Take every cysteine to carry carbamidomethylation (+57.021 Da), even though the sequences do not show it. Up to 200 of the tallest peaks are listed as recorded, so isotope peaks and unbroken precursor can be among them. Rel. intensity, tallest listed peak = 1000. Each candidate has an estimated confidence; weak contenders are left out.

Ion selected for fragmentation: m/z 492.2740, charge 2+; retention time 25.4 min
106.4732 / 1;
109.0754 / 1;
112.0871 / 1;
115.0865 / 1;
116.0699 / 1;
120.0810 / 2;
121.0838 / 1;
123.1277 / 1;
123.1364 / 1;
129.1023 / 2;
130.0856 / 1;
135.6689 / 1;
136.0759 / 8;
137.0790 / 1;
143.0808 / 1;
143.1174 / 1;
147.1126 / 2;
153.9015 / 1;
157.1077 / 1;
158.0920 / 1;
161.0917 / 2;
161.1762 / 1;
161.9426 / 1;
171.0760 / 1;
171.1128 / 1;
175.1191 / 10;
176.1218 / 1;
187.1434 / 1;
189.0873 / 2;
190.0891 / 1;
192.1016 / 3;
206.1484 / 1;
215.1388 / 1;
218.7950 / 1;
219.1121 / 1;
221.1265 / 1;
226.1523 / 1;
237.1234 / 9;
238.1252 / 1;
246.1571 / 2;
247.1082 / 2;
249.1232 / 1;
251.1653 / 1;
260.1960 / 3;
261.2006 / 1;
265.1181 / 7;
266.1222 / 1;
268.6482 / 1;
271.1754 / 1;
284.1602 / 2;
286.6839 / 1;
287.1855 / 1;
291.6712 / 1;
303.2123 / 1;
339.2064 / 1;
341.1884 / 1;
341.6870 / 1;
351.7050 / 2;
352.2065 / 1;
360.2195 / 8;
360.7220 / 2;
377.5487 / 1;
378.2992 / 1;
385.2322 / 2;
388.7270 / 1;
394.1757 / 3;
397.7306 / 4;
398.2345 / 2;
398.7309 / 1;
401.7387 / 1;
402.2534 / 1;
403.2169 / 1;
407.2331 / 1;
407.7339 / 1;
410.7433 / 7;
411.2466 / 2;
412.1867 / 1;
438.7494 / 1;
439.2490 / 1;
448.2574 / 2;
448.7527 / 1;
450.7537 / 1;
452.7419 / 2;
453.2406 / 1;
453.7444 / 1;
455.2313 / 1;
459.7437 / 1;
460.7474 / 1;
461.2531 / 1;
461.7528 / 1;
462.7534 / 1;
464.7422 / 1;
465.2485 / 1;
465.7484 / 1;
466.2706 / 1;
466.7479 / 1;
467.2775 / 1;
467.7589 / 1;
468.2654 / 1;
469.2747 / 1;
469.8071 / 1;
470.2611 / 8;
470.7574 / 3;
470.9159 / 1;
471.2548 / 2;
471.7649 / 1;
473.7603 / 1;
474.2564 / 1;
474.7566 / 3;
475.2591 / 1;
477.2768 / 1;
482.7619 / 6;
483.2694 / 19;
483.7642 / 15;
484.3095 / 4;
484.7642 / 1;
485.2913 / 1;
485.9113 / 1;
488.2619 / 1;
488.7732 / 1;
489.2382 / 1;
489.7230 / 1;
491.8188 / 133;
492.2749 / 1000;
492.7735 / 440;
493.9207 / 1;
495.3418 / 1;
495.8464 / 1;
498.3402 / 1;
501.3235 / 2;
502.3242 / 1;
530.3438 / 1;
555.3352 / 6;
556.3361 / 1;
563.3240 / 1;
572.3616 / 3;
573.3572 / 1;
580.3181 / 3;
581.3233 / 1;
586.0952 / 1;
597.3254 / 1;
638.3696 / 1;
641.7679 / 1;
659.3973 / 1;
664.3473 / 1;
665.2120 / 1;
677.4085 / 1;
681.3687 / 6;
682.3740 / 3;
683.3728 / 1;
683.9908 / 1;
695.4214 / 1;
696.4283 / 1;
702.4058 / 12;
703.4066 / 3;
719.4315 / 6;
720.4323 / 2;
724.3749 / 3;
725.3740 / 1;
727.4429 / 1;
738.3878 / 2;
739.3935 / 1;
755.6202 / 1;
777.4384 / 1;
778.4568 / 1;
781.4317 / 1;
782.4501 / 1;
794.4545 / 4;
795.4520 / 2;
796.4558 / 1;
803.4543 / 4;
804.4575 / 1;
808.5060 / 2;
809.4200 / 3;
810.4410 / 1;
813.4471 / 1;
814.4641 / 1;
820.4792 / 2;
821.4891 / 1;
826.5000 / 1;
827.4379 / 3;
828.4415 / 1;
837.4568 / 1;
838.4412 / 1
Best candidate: YTFAVRAR [99%]
Molecular formula: C45H70N14O11 | Theoretical neutral mass: 982.5348 Da | Error: -1.4 ppm | Intensity explained: 85% | Bond coverage: 7 of 7 | Measured neutral mass: 982.533 Da | Residues whose order the peaks leave open: none
Fragment matches:
112.0871  imm R-NH3
120.0810  imm F
121.0838  imm F isotope
136.0759  imm Y
137.0790  imm Y isotope
143.1174  internal-AV-CO
157.1077  y1-H2O
158.0920  y1-NH3
171.1128  internal-AV
175.1191  y1
176.1218  y1 isotope
219.1121  internal-FA
221.1265  internal-TF-CO
237.1234  a2
238.1252  a2 isotope
246.1571  y2
247.1082  b2-H2O
249.1232  internal-TF
251.1653  y4(2+)
265.1181  b2
266.1222  b2 isotope
286.6839  y5(2+)
287.1855  y5(2+) isotope
351.7050  y6-NH3(2+)
352.2065  y6-NH3(2+) isotope
360.2195  y6(2+)
360.7220  y6(2+) isotope
385.2322  y3-NH3
394.1757  b3-H2O
401.7387  y7-H2O(2+)
402.2534  y3
410.7433  y7(2+)
411.2466  y7(2+) isotope
412.1867  b3
483.2694  p-H2O(2+)
483.7642  p-NH3(2+)
492.2749  p(2+)
492.7735  p(2+) isotope
501.3235  y4
502.3242  y4 isotope
555.3352  y5-NH3
556.3361  y5-NH3 isotope
572.3616  y5
702.4058  y6-NH3
703.4066  y6-NH3 isotope
719.4315  y6
720.4323  y6 isotope
738.3878  b6
739.3935  b6 isotope
803.4543  y7-NH3
804.4575  y7-NH3 isotope
820.4792  y7
821.4891  y7 isotope
Likely also present: RVQTPLLR/2 at m/z 491.81, with y4 498.3402, b6 695.4214, y6 727.4429, b7 808.5060

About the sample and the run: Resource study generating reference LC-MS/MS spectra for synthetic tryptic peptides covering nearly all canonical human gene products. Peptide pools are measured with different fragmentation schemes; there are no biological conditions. Conditions of this sample: run type: standard. The method of fragmentation was HCD. Origin: chemical peptide synthesis.